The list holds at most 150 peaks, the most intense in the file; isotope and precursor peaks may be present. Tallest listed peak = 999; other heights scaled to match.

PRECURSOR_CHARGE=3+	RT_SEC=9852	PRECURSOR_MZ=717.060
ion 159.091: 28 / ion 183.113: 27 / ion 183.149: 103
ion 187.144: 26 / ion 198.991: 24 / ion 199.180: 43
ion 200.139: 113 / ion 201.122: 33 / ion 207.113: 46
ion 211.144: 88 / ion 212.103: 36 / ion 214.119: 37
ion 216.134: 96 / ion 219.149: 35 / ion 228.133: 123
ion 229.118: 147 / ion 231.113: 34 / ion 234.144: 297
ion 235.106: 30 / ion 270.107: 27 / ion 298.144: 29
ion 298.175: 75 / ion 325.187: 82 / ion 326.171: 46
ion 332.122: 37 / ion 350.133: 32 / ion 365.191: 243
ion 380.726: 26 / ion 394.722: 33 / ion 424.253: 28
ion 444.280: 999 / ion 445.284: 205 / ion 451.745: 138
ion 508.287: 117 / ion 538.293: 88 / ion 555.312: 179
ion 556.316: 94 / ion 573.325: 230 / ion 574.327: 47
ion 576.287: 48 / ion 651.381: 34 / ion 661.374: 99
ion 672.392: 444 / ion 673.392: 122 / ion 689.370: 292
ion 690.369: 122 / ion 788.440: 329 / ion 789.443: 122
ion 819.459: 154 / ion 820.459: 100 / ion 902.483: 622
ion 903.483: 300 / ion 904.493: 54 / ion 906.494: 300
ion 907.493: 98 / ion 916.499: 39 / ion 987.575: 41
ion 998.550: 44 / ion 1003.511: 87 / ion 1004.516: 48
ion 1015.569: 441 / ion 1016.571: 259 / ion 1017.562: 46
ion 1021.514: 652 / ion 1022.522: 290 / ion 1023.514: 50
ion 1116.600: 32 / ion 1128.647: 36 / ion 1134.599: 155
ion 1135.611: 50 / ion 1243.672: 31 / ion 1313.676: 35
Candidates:
- VQHPNIVNLLDSFVEPISK (prob. 0.99)
Mods: none; Molecular formula: C98H157N25O29; Monoisotopic mass: 2148.1579 Da; Backbone bonds with an ion: 14 of 18; Organism: Saccharomyces cerevisiae; Measured neutral mass: 2148.158 Da; Order not shown by the fragments: V1-Q2, P4-N5, P16-I17, S18-K19
Interpreted peaks:
  234.144 y2
  444.280 y4
  573.325 y5
  672.392 y6
  819.459 y7
  906.494 y8
  1021.514 y9
  1134.599 y10
  228.133 b2
  365.191 b3
  576.287 b5
  689.370 b6
  788.440 b7
  394.722 b7²⁺
  902.483 b8
  451.745 b8²⁺
  1015.569 b9
  508.287 b9²⁺
  1128.647 b10
  1243.672 b11
  216.134 y2-H2O
  555.312 y5-H2O
  1003.511 y9-H2O
  1116.600 y10-H2O
  998.550 b9-NH3
  1313.676 b12-NH3
  200.139 a2
  661.374 a6
  987.575 a9
  183.113 internal IS-H2O
  183.149 internal PI-CO
  201.122 internal IS
  207.113 internal SF-CO
  211.144 internal PI
  212.103 internal PN
  214.119 internal VN
  229.118 internal LD
  235.106 internal SF
  298.175 internal PIS
  325.187 internal PNI
  326.171 internal VEP
  332.122 internal DSF-H2O
  350.133 internal DSF
  424.253 internal PNIV
  538.293 internal PNIVN
  651.381 internal PNIVNL
  445.284 y4 13C
  556.316 y5-H2O 13C
  574.327 y5 13C
  673.392 y6 13C
  690.369 b6 13C
  789.443 b7 13C
  820.459 y7 13C
  903.483 b8 13C
  904.493 b8 13C2
  907.493 y8 13C
  1004.516 y9-H2O 13C
  1016.571 b9 13C
  1022.522 y9 13C
  1135.611 y10 13C

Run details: Sample source (organism): Saccharomyces cerevisiae. The study tests an affinity resin built from a high-affinity ubiquitin-binding domain (OtUBD) for enriching ubiquitylated proteins from budding yeast lysates. One experiment compares OtUBD resin with a control resin under native and denaturing lysis. A second compares OtUBD-enriched ubiquitylomes of wild-type yeast with E3 ligase deletion strains (bre1Δ, pib1Δ) by label-free quantitation. Recorded for this sample: material: whole cell lysate, affinity pulldown eluate; medium: YPD; time: mid-exponential phase. The enzyme used for digestion was trypsin. Measured on Q Exactive.